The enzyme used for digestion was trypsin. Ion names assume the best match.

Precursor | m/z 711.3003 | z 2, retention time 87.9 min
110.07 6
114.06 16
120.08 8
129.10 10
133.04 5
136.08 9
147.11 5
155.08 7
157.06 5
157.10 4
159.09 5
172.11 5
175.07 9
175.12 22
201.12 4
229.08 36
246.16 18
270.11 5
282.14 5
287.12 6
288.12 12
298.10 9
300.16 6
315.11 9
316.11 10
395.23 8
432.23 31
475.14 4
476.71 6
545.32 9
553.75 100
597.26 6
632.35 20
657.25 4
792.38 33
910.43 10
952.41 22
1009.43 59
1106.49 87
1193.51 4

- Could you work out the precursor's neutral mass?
  1420.586 Da, from (m/z − 1.00728) × 2.

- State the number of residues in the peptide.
  12 amino acid residues.

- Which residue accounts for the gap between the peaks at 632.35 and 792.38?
  The spacing comes out at 160.03. That corresponds to cysteine (C) with carbamidomethylation, residue mass 160.03.

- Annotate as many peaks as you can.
  553.75,y9^2
1106.49,y9
1009.43,y8
229.08,b2
792.38,y6
432.23,y3
175.12,y1
952.41,y7
632.35,y5
246.16,y2
114.06,b1
288.12,a3
316.11,b3
315.11,internal PGC(cam)
545.32,y4
298.10,b3-18
155.08,internal PG
597.26,y10^2
476.71,y7^2
133.04,imm C(cam)
159.09,imm W
475.14,internal PGC(cam)C(cam)
1193.51,y10
201.12,internal SI

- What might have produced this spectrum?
  (ac)-ADSPGC(cam)C(cam)SIWAR - 0.99

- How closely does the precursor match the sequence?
  m/z (calc) = 711.3005; error = -0.2 ppm.

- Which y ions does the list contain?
  y1, y2, y3, y4, y5, y6, y7, y8, y9 and y10.

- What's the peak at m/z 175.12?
  mz=175.12; ion=y1; description=the last residue (R), charge 1+